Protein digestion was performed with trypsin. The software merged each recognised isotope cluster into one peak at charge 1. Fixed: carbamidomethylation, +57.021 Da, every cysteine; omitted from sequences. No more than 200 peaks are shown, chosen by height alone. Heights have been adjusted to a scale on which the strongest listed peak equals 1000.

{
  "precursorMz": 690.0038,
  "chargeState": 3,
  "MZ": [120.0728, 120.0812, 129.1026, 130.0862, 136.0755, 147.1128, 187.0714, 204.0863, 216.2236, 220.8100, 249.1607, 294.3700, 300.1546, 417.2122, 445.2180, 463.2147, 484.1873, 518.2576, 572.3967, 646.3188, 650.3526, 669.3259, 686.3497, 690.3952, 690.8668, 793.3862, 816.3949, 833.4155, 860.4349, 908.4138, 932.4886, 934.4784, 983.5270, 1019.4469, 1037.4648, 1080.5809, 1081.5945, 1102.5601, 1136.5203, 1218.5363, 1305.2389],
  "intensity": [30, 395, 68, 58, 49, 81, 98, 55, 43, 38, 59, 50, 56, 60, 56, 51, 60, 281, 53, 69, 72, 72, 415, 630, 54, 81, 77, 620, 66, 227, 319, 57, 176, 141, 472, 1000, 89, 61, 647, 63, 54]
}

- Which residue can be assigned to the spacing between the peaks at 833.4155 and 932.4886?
  Observed difference: 99.0731. Matching residue: valine (V). Residue mass: 99.0684.

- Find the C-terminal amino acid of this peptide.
  The residue is lysine (K).

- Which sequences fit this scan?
  KNSLDQFVVEDFQGNAEK
Certainty: very high

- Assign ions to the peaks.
  - y1, 147.1128
- y5, 518.2576
- y6, 646.3188
- y7, 793.3862
- y8, 908.4138
- y9, 1037.4648
- y10, 1136.5203
- b6, 686.3497
- b7, 833.4155
- b7(2+), 417.2122
- b8, 932.4886
- y1-H2O, 129.1026
- y1-NH3, 130.0862
- y9-H2O, 1019.4469
- b6-NH3, 669.3259
- b7-NH3, 816.3949
- Imm-F, 120.0812